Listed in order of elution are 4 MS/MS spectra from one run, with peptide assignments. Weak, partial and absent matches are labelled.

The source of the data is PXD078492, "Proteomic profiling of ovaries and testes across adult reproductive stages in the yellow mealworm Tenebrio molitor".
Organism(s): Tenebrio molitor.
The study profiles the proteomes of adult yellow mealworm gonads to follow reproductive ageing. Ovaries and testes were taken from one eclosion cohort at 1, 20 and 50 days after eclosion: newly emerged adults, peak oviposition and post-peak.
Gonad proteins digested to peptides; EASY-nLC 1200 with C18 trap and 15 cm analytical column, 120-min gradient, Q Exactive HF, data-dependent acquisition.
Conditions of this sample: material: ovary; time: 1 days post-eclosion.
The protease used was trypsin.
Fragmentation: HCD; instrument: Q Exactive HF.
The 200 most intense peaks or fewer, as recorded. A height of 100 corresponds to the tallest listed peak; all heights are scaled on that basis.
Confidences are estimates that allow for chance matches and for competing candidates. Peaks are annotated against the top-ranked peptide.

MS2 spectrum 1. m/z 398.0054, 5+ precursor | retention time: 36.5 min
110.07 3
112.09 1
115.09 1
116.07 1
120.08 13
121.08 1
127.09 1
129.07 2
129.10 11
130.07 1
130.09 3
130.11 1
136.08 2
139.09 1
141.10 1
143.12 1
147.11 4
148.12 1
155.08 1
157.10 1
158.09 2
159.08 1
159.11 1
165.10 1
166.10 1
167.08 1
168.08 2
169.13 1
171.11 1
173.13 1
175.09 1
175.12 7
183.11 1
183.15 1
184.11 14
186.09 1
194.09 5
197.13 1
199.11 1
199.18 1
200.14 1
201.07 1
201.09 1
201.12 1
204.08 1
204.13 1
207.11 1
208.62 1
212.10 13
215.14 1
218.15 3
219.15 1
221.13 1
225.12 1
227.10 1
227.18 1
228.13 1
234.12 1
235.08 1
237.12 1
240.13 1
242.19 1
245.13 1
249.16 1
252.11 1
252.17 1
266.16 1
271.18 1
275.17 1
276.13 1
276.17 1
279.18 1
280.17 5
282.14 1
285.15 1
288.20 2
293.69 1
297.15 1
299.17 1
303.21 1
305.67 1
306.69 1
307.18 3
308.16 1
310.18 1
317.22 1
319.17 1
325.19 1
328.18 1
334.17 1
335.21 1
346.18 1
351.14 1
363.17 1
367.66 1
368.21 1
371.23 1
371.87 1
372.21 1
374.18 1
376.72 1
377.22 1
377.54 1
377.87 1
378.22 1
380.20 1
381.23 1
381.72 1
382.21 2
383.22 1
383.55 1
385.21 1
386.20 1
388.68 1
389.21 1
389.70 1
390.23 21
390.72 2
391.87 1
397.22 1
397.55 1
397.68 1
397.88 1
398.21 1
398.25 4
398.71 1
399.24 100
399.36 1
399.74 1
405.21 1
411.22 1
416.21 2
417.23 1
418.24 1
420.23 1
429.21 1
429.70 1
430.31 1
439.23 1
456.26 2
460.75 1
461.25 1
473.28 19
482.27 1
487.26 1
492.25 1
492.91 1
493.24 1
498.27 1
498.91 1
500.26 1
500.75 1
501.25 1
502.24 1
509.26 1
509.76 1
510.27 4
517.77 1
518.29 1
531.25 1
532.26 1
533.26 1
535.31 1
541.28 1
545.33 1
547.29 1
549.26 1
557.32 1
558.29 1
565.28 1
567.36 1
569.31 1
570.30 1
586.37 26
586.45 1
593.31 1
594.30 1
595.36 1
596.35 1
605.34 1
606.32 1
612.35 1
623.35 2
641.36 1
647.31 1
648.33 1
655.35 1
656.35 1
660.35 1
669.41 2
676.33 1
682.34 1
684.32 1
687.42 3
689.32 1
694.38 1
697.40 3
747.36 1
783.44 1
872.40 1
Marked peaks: 147.11: y1, 218.15: y2, 317.22: y3, 159.11: y3²⁺, 430.31: y4, 545.33: y5, 660.35: y6, 557.32: y10²⁺, 371.87: y10³⁺, 276.17: b2, 405.21: b3, 872.40: b7, 129.10: y1-H2O, 130.09: y1-NH3, 200.14: y2-H2O, 201.12: y2-NH3, 501.25: b4-H2O, 377.22: a3, 110.07: H immonium, 120.08: F immonium, 121.08: F immonium M+1, 130.11: y1-H2O M+1, 148.12: y1 M+1, 372.21: y10³⁺ M+1
Match: FKENSEHPEKVDDLVAK picked at isotope +1
How sure: possible

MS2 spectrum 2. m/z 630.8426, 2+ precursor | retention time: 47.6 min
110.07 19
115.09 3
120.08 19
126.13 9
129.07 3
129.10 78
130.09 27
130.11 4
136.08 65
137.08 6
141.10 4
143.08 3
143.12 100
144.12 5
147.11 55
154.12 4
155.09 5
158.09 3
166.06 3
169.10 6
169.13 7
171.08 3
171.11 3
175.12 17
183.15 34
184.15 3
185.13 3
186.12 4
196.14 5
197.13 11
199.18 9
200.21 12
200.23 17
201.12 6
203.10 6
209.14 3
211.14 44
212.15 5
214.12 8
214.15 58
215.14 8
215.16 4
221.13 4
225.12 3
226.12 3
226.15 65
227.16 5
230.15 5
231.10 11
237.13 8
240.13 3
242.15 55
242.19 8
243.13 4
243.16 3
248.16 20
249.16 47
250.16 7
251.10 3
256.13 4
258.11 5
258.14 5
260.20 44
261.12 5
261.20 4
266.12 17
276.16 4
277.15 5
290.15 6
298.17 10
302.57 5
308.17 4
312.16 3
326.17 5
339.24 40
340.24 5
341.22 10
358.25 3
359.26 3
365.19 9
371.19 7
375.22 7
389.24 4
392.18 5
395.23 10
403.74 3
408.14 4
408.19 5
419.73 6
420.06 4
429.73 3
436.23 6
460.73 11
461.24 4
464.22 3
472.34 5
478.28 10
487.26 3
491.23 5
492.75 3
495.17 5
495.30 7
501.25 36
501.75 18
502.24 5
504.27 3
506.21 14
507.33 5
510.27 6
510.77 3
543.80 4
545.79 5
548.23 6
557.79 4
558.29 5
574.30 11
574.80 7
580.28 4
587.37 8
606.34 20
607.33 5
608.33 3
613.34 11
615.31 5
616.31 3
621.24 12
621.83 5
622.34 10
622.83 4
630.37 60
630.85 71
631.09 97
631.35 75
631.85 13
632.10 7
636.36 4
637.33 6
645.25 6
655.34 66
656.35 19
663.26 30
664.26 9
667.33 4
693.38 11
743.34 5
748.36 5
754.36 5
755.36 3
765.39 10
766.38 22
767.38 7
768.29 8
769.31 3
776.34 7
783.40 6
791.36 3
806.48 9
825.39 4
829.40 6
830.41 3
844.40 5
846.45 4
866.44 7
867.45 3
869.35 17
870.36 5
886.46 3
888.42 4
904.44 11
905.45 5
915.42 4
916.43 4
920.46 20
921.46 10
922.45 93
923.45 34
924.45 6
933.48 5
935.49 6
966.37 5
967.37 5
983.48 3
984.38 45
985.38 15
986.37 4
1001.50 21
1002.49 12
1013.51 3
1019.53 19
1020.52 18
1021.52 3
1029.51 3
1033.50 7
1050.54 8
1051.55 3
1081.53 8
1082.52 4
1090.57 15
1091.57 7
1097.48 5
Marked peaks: 147.11: y1, 248.16: y2, 395.23: y3, 558.29: y4, 655.34: y5, 783.40: y6, 920.46: y7, 460.73: y7²⁺, 1019.53: y8, 510.27: y8²⁺, 1090.57: y9, 545.79: y9²⁺, 171.11: b1, 242.15: b2, 341.22: b3, 478.28: b4, 606.34: b5, 866.44: b7, 557.79: b9²⁺, 129.10: y1-H2O, 130.09: y1-NH3, 230.15: y2-H2O, 765.39: y6-H2O, 766.38: y6-NH3, 143.12: a1, 214.15: a2, 621.83: parent-H2O²⁺, 308.17: AVH internal, 408.19: PYF internal, 436.23: AVHQ internal, 110.07: H immonium, 120.08: F immonium, 136.08: Y immonium, 130.11: y1-H2O M+1, 137.08: Y immonium M+1, 144.12: a1 M+1, 215.16: a2 M+1, 243.16: b2 M+1, 461.24: y7²⁺ M+1, 510.77: y8²⁺ M+1, 607.33: b5 M+1, 656.35: y5 M+1, 767.38: y6-NH3 M+1, 867.45: b7 M+1, 921.46: y7 M+1, 1091.57: y9 M+1
Match: [Carbamidomethyl]-IAVHQPYFTK
How sure: likely

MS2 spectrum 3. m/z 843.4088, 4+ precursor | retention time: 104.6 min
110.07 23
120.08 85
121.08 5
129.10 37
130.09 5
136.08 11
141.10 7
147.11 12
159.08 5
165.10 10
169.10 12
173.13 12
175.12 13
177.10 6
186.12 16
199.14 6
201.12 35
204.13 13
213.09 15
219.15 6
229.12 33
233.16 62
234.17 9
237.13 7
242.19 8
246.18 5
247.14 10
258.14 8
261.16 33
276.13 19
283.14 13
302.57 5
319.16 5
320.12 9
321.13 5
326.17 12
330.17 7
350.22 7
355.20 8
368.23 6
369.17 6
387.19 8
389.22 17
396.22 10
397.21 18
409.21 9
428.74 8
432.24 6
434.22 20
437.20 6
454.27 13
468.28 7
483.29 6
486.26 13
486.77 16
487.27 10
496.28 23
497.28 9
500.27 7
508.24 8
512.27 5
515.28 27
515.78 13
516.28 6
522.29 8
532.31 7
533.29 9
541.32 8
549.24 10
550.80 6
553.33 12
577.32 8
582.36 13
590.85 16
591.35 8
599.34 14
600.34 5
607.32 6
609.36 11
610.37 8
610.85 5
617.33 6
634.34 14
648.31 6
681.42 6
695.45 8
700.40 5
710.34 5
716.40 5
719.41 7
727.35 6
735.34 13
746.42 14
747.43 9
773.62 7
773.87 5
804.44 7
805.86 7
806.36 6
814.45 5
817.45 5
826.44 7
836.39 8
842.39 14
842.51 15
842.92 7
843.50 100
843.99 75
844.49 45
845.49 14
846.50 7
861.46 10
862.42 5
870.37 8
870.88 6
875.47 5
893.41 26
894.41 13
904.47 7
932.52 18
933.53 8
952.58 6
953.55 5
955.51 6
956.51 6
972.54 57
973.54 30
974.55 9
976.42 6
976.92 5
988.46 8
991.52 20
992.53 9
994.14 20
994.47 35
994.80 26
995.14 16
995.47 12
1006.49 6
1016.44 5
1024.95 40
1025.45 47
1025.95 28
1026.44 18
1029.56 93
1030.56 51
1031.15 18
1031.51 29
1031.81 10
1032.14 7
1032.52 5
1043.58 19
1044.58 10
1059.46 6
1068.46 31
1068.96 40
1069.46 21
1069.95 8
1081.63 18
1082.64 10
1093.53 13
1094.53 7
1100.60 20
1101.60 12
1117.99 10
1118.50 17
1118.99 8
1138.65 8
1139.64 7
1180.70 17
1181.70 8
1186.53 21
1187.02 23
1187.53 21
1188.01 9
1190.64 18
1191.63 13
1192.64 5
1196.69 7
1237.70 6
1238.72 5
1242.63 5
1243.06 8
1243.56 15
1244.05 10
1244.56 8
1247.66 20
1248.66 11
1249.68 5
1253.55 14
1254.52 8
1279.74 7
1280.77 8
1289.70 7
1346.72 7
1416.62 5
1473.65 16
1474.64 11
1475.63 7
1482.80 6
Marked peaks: 175.12: y1, 434.22: y3, 549.24: y4, 648.31: y5, 735.34: y6, 836.39: y7, 893.41: y8, 1006.49: y9, 1093.53: y10, 1253.55: y11, 1416.62: y12, 1473.65: y13, 805.86: y14²⁺, 870.37: y15²⁺, 976.42: y17²⁺, 1024.95: y18²⁺, 1068.46: y19²⁺, 1117.99: y20²⁺, 1186.53: y21²⁺, 1243.06: y22²⁺, 994.14: y27³⁺, 261.16: b2, 389.22: b3, 1016.44: y18-NH3²⁺, 1059.46: y19-H2O²⁺, 233.16: a2, 258.14: SLG internal, 326.17: PDI internal, 350.22: VIH internal, 397.21: PDIA internal, 496.28: PDIAV internal, 609.36: PDIAVI internal, 110.07: H immonium, 120.08: F immonium, 136.08: Y immonium, 121.08: F immonium M+1, 234.17: a2 M+1, 497.28: PDIAV internal M+1, 610.37: PDIAVI internal M+1, 806.36: y14²⁺ M+1, 870.88: y15²⁺ M+1, 894.41: y8 M+1, 976.92: y17²⁺ M+1, 994.47: y27³⁺ M+1, 994.80: y27³⁺ M+2, 995.14: y27³⁺ M+3, 1025.45: y18²⁺ M+1, 1025.95: y18²⁺ M+2, 1068.96: y19²⁺ M+1, 1069.46: y19²⁺ M+2, 1094.53: y10 M+1, 1118.50: y20²⁺ M+1, 1187.02: y21²⁺ M+1, 1187.53: y21²⁺ M+2, 1243.56: y22²⁺ M+1
Match: IFQPDIAVIHVSPPDEHGYC[Carbamidomethyl]SLGTSVDC[Carbamidomethyl]VR picked at isotope +2
How sure: confident

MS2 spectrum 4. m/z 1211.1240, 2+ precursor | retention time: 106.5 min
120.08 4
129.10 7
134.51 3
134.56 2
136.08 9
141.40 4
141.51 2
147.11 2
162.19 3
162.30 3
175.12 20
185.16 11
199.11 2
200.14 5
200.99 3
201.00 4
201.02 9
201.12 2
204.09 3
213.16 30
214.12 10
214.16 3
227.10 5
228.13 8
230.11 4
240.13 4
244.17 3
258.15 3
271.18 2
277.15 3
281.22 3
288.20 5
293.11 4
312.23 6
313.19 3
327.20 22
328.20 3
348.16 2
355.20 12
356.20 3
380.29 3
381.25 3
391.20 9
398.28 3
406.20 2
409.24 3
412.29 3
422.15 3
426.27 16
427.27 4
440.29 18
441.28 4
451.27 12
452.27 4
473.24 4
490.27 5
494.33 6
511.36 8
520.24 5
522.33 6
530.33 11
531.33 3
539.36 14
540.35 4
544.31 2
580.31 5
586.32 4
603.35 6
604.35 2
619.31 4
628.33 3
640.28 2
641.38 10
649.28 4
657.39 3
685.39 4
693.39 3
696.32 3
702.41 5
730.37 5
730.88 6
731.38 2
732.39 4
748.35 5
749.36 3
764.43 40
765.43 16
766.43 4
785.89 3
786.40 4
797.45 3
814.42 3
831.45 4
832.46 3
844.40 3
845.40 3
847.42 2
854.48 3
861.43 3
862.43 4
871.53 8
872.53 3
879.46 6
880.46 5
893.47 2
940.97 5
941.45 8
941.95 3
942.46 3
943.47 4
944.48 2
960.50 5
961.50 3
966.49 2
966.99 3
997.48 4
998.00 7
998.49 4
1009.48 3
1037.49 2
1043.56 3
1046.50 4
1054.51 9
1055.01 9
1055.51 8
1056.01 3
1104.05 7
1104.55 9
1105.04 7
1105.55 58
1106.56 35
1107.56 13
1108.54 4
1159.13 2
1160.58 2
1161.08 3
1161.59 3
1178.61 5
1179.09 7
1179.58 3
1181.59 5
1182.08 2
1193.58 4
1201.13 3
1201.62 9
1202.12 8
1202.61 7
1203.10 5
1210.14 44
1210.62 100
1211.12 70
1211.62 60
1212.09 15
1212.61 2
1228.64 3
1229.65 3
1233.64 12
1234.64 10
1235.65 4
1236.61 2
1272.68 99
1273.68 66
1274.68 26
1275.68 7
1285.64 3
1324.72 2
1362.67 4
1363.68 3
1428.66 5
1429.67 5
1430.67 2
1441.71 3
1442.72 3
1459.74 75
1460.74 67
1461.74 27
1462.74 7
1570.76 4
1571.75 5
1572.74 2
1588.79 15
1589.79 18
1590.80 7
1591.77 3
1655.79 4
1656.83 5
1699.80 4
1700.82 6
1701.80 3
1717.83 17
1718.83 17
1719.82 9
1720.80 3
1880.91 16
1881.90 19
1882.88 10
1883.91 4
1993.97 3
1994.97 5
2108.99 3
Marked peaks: 175.12: y1, 288.20: y2, 451.27: y3, 580.31: y4, 693.39: y5, 764.43: y6, 879.46: y7, 1105.55: y9, 1233.64: y10, 1362.67: y11, 1459.74: y12, 730.37: y12²⁺, 1588.79: y13, 1717.83: y14, 1880.91: y15, 940.97: y15²⁺, 1993.97: y16, 997.48: y16²⁺, 1054.51: y17²⁺, 1104.05: y18²⁺, 1160.58: y19²⁺, 213.16: b2, 312.23: b3, 426.27: b4, 539.36: b5, 702.41: b6, 831.45: b7, 960.50: b8, 1655.79: b14, 271.18: y2-NH3, 862.43: y7-NH3, 1441.71: y12-H2O, 1442.72: y12-NH3, 1570.76: y13-H2O, 1571.75: y13-NH3, 785.89: y13-H2O²⁺, 1699.80: y14-H2O, 1700.82: y14-NH3, 409.24: b4-NH3, 522.33: b5-NH3, 685.39: b6-NH3, 814.42: b7-NH3, 943.47: b8-NH3, 185.16: a2, 398.28: a4, 511.36: a5, 1201.13: parent-H2O²⁺, 1201.62: parent-NH3²⁺, 199.11: EP-CO internal, 200.14: NL-CO internal, 214.12: VN internal, 227.10: EP internal, 228.13: NL internal, 240.13: EK-H2O internal, 258.15: EK internal, 277.15: LY internal, 293.11: YE internal, 327.20: LVN internal, 355.20: PEK internal, 391.20: NLY internal, 406.20: LYE internal, 422.15: YEE internal, 440.29: LVNL internal, 490.27: VNLY internal, 520.24: NLYE internal, 696.32: PEKPED internal, 136.08: Y immonium, 214.16: b2 M+1, 328.20: LVN internal M+1, 356.20: PEK internal M+1, 452.27: y3 M+1, 765.43: y6 M+1, 766.43: y6 M+2, 786.40: y13-H2O²⁺ M+1, 832.46: b7 M+1, 944.48: b8-NH3 M+1, 961.50: b8 M+1, 1055.01: y17²⁺ M+1, 1055.51: y17²⁺ M+2, 1056.01: y17²⁺ M+3, 1104.55: y18²⁺ M+1, 1105.04: y18²⁺ M+2, 1106.56: y9 M+1, 1107.56: y9 M+2, 1161.08: y19²⁺ M+1, 1161.59: y19²⁺ M+2, 1202.12: parent-NH3²⁺ M+1, 1202.61: parent-NH3²⁺ M+2, 1234.64: y10 M+1, 1235.65: y10 M+2, 1363.68: y11 M+1, 1460.74: y12 M+1, 1461.74: y12 M+2, 1462.74: y12 M+3, 1572.74: y13-NH3 M+1, 1589.79: y13 M+1, 1590.80: y13 M+2, 1718.83: y14 M+1, 1719.82: y14 M+2, 1994.97: y16 M+1
Match: VLVNLYEEPEKPEDALEYIR picked at isotope +2
How sure: confident